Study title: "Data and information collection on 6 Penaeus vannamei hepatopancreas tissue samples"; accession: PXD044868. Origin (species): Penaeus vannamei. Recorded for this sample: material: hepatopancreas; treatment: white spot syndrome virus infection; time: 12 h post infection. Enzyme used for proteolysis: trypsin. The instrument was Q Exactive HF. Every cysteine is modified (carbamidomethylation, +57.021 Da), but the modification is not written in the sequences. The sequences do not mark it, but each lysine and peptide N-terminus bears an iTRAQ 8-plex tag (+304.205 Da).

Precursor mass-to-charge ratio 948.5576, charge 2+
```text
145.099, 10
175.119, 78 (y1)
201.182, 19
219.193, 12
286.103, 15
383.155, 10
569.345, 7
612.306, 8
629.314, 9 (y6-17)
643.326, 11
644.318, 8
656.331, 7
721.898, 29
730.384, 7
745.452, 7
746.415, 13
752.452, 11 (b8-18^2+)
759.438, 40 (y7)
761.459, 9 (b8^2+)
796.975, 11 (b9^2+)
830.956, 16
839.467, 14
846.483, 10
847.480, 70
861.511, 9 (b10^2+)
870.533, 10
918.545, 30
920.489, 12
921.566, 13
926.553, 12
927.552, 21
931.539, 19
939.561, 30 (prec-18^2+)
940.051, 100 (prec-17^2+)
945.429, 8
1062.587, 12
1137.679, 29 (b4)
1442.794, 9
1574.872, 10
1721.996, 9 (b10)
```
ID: KREDLVTAAER (0.90)
Mods: only the fixed ones
Elemental formula: C67[13C]14H142N24[15N]2O25
Calculated mass: 1895.1050 Da
Precursor mass error: -2.3 ppm
Cleavages seen: 4 of 10
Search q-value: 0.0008
Protein: Calcium uniporter protein (C7M84_018834, A0A423SGC1)
Location: 144-154
Residues whose order the peaks leave open: K1-D4, L5-A8